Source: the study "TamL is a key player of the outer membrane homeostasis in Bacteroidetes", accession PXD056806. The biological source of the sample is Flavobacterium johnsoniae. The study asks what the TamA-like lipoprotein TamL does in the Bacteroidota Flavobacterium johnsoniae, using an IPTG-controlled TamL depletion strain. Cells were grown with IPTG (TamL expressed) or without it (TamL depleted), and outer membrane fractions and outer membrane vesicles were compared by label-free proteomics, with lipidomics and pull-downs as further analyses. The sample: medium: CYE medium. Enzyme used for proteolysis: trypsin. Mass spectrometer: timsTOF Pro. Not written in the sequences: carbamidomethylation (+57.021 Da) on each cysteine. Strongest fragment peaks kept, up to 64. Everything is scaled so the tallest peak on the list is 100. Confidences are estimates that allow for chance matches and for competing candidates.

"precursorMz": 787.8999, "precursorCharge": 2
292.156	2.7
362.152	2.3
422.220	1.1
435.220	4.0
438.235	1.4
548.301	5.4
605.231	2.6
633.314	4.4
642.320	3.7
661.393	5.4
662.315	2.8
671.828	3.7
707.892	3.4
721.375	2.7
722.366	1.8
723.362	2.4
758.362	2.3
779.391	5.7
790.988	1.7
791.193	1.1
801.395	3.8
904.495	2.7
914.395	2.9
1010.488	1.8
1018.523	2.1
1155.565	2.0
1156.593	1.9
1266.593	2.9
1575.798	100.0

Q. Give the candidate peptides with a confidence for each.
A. YKQHNQDLINSSK
Probability correct: 99%

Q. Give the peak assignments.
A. 435.220 -> y4, 548.301 -> y5, 661.393 -> y6, 1018.523 -> y9, 1155.565 -> y10, 642.320 -> y11++, 914.395 -> b7, 1266.593 -> y11-NH3, 633.314 -> y11-H2O++, 1010.488 -> b8-NH3, 662.315 -> b11-H2O++, 779.391 -> p-NH3++